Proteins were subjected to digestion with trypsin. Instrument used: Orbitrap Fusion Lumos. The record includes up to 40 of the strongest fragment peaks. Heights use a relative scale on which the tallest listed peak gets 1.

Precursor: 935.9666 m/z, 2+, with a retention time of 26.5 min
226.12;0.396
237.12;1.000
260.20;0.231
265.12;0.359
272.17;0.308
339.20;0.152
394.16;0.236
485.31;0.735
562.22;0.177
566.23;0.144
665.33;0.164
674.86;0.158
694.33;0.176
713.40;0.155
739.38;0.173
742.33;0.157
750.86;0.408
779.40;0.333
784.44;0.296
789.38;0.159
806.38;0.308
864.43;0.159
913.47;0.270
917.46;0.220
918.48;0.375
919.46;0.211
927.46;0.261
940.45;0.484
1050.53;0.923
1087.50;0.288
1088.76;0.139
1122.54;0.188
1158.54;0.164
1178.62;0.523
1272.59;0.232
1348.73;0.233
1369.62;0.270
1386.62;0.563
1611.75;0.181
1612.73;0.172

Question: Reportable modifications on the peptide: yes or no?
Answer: No, none.

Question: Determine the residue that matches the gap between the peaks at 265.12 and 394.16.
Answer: The residue matching the gap of 129.04 is glutamate (E), residue mass 129.04.

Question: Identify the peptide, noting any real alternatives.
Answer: TYEEGLKHEANNPQLK (prob. 0.99)

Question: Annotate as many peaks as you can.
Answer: int(PQ) (226.12), a2+ (237.12), y2+ (260.20), b2+ (265.12), int(PQL) (339.20), b3+ (394.16), y4+ (485.31), b5-H2O+ (562.22), y12++ (674.86), y6+ (713.40), y13++ (739.38), y7+ (784.44), b14++ (806.38), y8+ (913.47), p-NH3++ (927.46), b8-H2O+ (940.45), y9+ (1050.53), b9+ (1087.50), b10+ (1158.54), y10+ (1178.62), b11+ (1272.59), y12+ (1348.73), b12-NH3+ (1369.62), b12+ (1386.62), b14+ (1611.75)

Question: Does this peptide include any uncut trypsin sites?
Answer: It contains 1, located after K7.

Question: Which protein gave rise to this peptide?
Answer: Stress-induced-phosphoprotein 1 (STIP1, P31948), residues 94 to 109.

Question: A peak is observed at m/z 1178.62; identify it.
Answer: m/z 1178.62 = y10+; the last 10 residues (KHEANNPQLK), charge 1+.

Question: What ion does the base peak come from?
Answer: The m/z 237.12 peak is a2+, meaning the first 2 residues (TY), charge 1+, minus CO.